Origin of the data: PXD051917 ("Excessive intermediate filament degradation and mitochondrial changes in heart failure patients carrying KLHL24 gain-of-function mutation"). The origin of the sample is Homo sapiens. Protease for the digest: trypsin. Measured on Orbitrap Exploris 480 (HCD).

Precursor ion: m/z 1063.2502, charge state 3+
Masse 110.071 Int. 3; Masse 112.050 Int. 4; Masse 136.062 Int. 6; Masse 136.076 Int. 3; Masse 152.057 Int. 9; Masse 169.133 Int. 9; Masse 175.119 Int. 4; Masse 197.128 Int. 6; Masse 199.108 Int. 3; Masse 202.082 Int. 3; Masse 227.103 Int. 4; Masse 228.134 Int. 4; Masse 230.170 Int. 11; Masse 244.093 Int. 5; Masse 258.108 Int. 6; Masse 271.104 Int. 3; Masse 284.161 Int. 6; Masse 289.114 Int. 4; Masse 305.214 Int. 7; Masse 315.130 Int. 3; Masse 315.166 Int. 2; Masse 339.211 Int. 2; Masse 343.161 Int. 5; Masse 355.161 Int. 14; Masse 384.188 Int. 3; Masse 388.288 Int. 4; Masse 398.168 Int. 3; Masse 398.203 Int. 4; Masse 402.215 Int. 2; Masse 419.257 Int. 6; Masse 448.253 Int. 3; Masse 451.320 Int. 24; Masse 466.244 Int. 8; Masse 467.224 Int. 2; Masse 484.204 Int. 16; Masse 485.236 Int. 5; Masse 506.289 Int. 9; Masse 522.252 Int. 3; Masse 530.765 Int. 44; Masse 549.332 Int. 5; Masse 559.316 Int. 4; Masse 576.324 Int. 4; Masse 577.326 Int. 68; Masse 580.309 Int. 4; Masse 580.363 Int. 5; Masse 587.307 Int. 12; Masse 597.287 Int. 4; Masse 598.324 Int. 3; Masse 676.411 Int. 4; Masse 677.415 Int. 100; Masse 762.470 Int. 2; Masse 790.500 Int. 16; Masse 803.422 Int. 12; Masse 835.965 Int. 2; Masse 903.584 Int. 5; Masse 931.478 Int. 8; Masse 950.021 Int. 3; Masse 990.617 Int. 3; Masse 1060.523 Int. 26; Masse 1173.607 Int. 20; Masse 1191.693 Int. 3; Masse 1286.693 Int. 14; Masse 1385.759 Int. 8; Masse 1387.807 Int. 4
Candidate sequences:
* (tmtpro)-NSAPEQELLVQDATPVSNSLLPEK(tmtpro) - 99%
PTMs: a TMTpro tag on the N-terminus and a TMTpro tag on K24; Monoisotopic mass: 3186.7269 Da; Mass error: +0.6 ppm; Explained intensity: 76%; Cleavages seen: 17 of 23; Order not fixed by the main ion series: P4-E5, Q11-T14, P15-V16, S17-N18
Interpreted peaks: int(PV-CO) 169.13, int(PV) 197.13, int(TP) 199.11, int(SN) 202.08, int(PE) 227.10, int(VQ) 228.13, int(QD) 244.09, int(EQ) 258.11, int(SNS-H2O) 271.10, int(PVS) 284.16, int(SNS) 289.11, whole tag 305.21, int(QDA) 315.13, int(NSL) 315.17, y3^2+ 339.21, int(VQD) 343.16, int(PEQ) 355.16, int(PVSN) 398.20, b1 419.26, y1 451.32, int(PEQE) 484.20, int(PVSNS) 485.24, b2 506.29, a3 549.33, b3-H2O 559.32, b3 577.33, y2 580.36, int(PEQEL) 597.29, int(PVSNSL) 598.32, y3 677.42, y4 790.50, b5 803.42, y5 903.58, b6 931.48, y6 990.62, b7 1060.52, b8 1173.61, y8 1191.69, b9 1286.69, b10 1385.76, y10 1387.81